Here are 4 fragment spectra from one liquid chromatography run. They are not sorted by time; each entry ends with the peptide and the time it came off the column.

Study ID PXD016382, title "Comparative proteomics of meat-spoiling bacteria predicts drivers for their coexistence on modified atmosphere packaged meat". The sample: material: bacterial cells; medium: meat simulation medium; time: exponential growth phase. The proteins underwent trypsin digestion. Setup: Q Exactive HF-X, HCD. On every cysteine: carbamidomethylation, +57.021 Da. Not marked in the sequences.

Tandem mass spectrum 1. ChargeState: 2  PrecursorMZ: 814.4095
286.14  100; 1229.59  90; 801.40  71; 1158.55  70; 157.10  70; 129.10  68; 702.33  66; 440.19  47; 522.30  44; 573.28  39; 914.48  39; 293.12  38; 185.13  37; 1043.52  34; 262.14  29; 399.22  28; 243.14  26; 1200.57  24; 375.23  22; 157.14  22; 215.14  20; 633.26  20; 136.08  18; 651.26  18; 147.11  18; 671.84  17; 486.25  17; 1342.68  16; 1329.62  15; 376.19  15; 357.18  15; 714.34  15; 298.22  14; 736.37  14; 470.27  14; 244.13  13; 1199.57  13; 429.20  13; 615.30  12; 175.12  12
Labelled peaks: 175.12 is y1 +R, 486.25 is y4 +SHS, 573.28 is y5 +S, 702.33 is y6 +E, 801.40 is y7 +V, 914.48 is y8 +L, 1043.52 is y9 +E, 1158.55 is y10 +D, 615.30 is y11^2+ +A, 1342.68 is y12 +I, 671.84 is y12^2+, 736.37 is y13^2+ +E, 157.10 is b2 +GV, 286.14 is b3 +E, 399.22 is b4 +I, 470.27 is b5 +A, 714.34 is b7 +DE, 129.10 is a2, 157.14 is IA-28 internal, 185.13 is IA internal, 215.14 is EI-28 internal, 243.14 is EI internal, 429.20 is EIAD internal
Plausible peptides:
1. GVEIADELVESSHSR (99%)
tR = 45.5 min

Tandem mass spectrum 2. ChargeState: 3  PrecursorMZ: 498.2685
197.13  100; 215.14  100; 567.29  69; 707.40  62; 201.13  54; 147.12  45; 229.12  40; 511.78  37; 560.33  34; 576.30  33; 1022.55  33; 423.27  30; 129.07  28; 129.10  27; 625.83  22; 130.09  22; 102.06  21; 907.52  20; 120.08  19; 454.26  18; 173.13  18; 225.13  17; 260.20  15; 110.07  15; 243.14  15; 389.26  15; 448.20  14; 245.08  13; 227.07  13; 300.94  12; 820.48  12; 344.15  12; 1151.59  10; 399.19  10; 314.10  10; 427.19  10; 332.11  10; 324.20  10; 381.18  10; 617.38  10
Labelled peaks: 147.12 is y1 +K, 260.20 is y2 +L, 423.27 is y3 +Y, 560.33 is y4 +H, 707.40 is y5 +F, 820.48 is y6 +I, 907.52 is y7 +S, 454.26 is y7^2+, 1022.55 is y8 +D, 511.78 is y8^2+, 1151.59 is y9 +E, 576.30 is y9^2+, 625.83 is y10^2+ +V, 243.14 is b2 +EI, 129.10 is y1-18, 130.09 is y1-17, 567.29 is y9-18^2+, 225.13 is b2-18, 324.20 is b3-18, 102.06 is a1, 215.14 is a2, 173.13 is SI-28 internal, 201.13 is SI internal, 227.07 is ED-18 internal, 229.12 is VE internal, 245.08 is ED internal, 314.10 is EDS-18 internal, 332.11 is EDS internal, 344.15 is VED internal, 448.20 is FHY internal, 110.07 is imm(H), 120.08 is imm(F)
Plausible peptides:
1. EIVEDSIFHYLK (99%)
tR = 55.5 min

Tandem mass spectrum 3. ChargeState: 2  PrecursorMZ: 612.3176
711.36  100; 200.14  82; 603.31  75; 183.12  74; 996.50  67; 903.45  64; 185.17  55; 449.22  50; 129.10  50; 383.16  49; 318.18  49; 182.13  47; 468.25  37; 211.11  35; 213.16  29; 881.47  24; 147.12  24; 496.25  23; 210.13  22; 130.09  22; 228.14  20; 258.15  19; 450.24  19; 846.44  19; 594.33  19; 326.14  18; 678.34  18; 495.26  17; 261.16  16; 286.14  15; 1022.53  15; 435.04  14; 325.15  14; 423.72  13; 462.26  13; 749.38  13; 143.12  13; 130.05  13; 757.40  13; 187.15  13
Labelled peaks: 147.12 is y1 +K, 261.16 is y2 +N, 318.18 is y3 +G, 449.22 is y4 +M, 711.36 is y6 +VY, 881.47 is y8 +GI, 996.50 is y9 +D, 228.14 is b2 +QV, 129.10 is y1-18, 130.09 is y1-17, 210.13 is b2-18, 211.11 is b2-17, 325.15 is b3-18, 326.14 is b3-17, 383.16 is b4-17, 495.26 is b5-18, 496.25 is b5-17, 594.33 is b6-18, 757.40 is b7-18, 200.14 is a2, 603.31 is p-18^2+, 185.17 is IV-28 internal, 213.16 is IV internal, 286.14 is DGI internal
Plausible peptides:
1. QVDGIVYMGNK (99%)
tR = 42.0 min

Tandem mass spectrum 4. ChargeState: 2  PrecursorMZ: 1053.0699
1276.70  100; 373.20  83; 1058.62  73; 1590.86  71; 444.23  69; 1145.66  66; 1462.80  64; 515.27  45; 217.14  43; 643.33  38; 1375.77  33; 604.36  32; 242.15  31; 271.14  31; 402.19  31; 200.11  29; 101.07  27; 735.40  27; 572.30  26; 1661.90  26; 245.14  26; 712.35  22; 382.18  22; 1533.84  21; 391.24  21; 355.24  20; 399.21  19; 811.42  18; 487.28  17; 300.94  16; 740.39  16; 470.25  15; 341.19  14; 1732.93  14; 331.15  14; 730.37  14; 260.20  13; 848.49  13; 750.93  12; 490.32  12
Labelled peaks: 260.20 is y2 +LK, 391.24 is y3 +M, 490.32 is y4 +V, 604.36 is y5 +N, 735.40 is y6 +M, 848.49 is y7 +L, 1058.62 is y9 +PL, 1145.66 is y10 +S, 1276.70 is y11 +M, 1375.77 is y12 +V, 1462.80 is y13 +S, 1533.84 is y14 +A, 1590.86 is y15 +G, 1661.90 is y16 +A, 1732.93 is y17 +A, 245.14 is b2 +MI, 373.20 is b3 +Q, 444.23 is b4 +A, 515.27 is b5 +A, 572.30 is b6 +G, 643.33 is b7 +A, 730.37 is b8 +S, 712.35 is b8-18, 811.42 is b9-18, 217.14 is a2, 487.28 is a5, 200.11 is QA internal, 242.15 is IQ internal, 271.14 is QAA internal, 101.07 is imm(Q)
Plausible peptides:
1. MIQAAGASVMSPLLMNVMLK (99%)
tR = 66.1 min